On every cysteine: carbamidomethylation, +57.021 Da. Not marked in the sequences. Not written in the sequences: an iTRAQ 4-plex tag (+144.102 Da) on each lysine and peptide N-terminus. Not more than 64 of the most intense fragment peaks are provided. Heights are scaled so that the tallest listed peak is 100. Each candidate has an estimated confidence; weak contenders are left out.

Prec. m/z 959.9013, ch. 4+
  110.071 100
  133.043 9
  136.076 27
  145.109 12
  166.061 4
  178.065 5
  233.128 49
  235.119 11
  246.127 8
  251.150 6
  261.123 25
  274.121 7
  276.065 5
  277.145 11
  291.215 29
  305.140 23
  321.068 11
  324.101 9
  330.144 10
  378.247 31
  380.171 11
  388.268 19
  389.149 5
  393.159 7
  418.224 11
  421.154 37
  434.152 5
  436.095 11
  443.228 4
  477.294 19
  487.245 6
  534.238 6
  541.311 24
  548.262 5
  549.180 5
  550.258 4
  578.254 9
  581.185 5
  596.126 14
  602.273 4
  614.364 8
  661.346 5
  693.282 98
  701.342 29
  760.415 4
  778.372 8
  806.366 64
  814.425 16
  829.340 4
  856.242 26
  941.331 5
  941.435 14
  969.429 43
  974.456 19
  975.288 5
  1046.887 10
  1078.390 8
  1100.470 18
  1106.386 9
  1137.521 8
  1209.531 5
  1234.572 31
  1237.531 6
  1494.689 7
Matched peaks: 110.071 imm H, 133.043 imm C(cam), 136.076 imm Y, 145.109 tag ion, 233.128 PY-CO internal, 235.119 HP internal, 246.127 LC-CO internal, 251.150 LH internal, 261.123 PY internal, 274.121 LC internal, 276.065 CD internal, 277.145 a1+, 291.215 y1+, 305.140 b1+, 321.068 CC internal, 324.101 YC internal, 378.247 y2+, 389.149 LCD internal, 418.224 b2+, 421.154 PYC internal, 434.152 CLC internal, 436.095 CCD internal, 534.238 PYCL internal, 541.311 y3+, 549.180 CCDL internal, 550.258 a3+, 578.254 b3+, 581.185 PYCC internal, 596.126 CCCD internal, 693.282 b4+, 701.342 y4+, 778.372 a5+, 806.366 b5+, 814.425 y5+, 829.340 b11++, 856.242 PYCCCD internal, 941.435 a6+, 969.429 b6+, 974.456 y6+, 1046.887 b14++, 1100.470 b7+, 1137.521 y7+, 1209.531 a8+, 1234.572 y8+, 1237.531 b8+, 1494.689 y10+
Suggested sequence: CLCDLYMHPYCCCDLHPYPYCLCYSK (confident, 99%)
Elemental formula: C161[13C]6H242N40[15N]2O46S8
Share of listed intensity explained: 87%
Protein: Outer dense fiber protein 1 (Odf1, Q61999)
Order taken from the database: P9-C11, C12-D14, L15-H16, P17-Y18

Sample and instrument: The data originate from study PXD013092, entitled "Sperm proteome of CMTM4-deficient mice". In terms of species, the sample is from Mus musculus. Recorded for this sample: material: sperm; itraq mix: Cmtm4 knockout and wild type. The sample was digested using trypsin. MS instrument: Q Exactive.